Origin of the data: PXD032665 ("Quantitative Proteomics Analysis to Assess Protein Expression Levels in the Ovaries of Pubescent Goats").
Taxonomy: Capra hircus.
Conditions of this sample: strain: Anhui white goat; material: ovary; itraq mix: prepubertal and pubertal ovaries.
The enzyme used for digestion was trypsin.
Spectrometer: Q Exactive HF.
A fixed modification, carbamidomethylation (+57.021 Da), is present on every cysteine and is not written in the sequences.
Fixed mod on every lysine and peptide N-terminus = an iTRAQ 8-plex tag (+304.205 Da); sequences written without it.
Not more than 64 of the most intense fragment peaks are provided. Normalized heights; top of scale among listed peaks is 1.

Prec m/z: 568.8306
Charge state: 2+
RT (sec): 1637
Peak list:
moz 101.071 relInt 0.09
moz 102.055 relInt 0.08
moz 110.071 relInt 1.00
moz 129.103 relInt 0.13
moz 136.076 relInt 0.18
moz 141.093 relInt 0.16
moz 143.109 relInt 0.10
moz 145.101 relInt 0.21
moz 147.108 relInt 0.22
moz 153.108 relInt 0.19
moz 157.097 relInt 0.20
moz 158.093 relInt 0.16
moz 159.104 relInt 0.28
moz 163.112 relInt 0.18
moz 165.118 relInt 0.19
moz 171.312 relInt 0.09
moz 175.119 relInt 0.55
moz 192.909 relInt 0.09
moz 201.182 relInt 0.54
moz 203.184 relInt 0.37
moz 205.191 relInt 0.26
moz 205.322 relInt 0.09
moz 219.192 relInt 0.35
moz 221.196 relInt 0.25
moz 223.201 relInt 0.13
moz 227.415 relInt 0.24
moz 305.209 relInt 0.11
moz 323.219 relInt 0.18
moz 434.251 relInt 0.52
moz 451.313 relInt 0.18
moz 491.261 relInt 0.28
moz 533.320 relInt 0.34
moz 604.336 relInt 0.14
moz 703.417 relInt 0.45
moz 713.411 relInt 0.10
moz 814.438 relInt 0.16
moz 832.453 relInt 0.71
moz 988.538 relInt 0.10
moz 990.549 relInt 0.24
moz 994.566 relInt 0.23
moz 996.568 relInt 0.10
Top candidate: EVLGSATR (95%)
Modified residues: only the fixed ones
Precursor error: -3.3 ppm
Bond coverage: 5 of 7
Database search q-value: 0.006
Precursor neutral mass: 1135.647 Da
Residues the ladder does not order: S5-T7
Annotation: 102.06 = Imm-E | 158.09 = y(1)-NH3 | 175.12 = y(1) | 305.21 = intact tag | 434.25 = b(1) | 491.26 = y(5) | 533.32 = b(2) | 604.34 = y(6) | 703.42 = b(4)